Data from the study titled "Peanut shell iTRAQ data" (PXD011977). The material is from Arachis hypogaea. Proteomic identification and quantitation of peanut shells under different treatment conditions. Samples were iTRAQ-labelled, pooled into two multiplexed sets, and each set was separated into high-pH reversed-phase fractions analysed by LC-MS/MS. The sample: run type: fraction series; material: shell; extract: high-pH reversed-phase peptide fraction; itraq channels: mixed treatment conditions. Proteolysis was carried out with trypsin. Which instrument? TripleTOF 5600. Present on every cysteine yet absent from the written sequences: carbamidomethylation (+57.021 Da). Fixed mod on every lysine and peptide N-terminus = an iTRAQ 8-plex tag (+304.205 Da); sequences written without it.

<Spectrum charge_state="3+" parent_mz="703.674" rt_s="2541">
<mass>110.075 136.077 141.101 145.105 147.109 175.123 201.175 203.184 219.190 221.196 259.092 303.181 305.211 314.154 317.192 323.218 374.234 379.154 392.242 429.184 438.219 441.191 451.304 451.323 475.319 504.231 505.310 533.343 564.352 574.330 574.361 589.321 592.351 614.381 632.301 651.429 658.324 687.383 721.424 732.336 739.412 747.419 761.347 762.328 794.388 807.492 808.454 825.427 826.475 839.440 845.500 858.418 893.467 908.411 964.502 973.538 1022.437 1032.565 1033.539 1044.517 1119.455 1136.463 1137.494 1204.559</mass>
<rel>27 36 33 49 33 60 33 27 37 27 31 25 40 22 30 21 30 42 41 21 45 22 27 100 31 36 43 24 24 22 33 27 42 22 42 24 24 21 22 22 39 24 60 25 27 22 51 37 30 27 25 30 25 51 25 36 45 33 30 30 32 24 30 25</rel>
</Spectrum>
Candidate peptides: {"SLSFSFNNFEQEAER": "99%"}
Share of listed intensity explained: 25%
Bond coverage: 8 of 14
Taxon: Arachis hypogaea
Observed mass: 2108.000 Da
Stretches of unproven order: L2-S3, F4-S5, Q11-R15
Fragment annotation: whole tag 305.211, b1 392.242, b3-H2O 574.361, b3 592.351, y5 632.301, b4-H2O 721.424, y6 761.347, b5-H2O 808.454, b5 826.475, y7 908.411, b6 973.538, y8 1022.437, y9-NH3 1119.455